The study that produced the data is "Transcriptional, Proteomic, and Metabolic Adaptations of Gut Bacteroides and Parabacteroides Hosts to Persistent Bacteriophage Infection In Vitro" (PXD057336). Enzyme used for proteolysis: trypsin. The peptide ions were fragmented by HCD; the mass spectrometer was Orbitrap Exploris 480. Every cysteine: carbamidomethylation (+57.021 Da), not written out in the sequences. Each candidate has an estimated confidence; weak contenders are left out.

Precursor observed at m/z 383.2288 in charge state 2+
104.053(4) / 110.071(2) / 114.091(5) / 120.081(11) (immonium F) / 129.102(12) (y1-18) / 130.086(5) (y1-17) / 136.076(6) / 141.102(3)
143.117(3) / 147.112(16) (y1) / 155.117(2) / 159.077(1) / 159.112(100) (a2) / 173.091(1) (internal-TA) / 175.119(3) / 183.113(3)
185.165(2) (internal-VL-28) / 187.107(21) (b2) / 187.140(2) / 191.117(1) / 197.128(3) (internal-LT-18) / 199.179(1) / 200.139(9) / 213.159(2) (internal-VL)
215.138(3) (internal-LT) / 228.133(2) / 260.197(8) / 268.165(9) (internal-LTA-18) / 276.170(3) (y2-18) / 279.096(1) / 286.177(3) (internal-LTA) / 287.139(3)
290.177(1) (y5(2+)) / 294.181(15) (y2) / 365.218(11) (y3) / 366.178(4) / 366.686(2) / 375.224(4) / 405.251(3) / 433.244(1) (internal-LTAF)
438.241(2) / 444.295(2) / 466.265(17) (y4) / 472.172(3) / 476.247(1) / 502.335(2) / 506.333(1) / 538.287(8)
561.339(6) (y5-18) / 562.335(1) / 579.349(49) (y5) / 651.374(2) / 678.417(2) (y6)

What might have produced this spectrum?
SVLTAFK
Chance of being right: 0.95

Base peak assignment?
The m/z 159.112 peak is a2, meaning the first 2 residues (SV), charge 1+, minus CO.

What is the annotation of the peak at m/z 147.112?
At m/z 147.112: y1, corresponding to the last residue (K), charge 1+.

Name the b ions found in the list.
b2.